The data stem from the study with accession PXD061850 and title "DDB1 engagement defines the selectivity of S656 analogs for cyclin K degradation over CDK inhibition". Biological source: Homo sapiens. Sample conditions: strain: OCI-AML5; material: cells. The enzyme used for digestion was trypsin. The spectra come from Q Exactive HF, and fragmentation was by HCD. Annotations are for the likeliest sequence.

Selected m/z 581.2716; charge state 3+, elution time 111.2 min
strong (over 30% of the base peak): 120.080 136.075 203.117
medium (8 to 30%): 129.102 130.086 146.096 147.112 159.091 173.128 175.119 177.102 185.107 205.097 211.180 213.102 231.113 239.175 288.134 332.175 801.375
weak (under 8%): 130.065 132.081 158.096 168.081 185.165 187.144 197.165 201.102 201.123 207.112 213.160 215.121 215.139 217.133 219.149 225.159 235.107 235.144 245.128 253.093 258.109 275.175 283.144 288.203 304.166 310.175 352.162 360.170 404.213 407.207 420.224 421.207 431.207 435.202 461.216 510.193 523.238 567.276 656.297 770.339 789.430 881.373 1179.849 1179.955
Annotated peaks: 147.112 is y1 +K | 404.213 is y4 +AAD | 656.297 is y6 +HD | 770.339 is y7 +N | 523.238 is y9^2+ +FQ | 231.113 is b2 +[Delta:H(2)C(2)]-GF | 288.134 is b3 +G | 435.202 is b4 +F | 129.102 is y1-18 | 130.086 is y1-17 | 881.373 is y8-17 | 213.102 is b2-18 | 203.117 is a2 | 407.207 is a4 | 177.102 is FG-28 internal | 205.097 is FG internal | 253.093 is HD internal | 258.109 is DAA internal | 304.166 is GFV internal | 352.162 is FGF internal | 120.080 is Imm-F | 136.075 is Imm-Y
Suggested sequence: [Delta:H(2)C(2)]-GFGFVYFQNHDAADK
Est. probability: 0.85
PTMs: an acetaldehyde adduct on the N-terminus
Calculated mass: 1740.7896 Da
Neutral mass: 1740.793 Da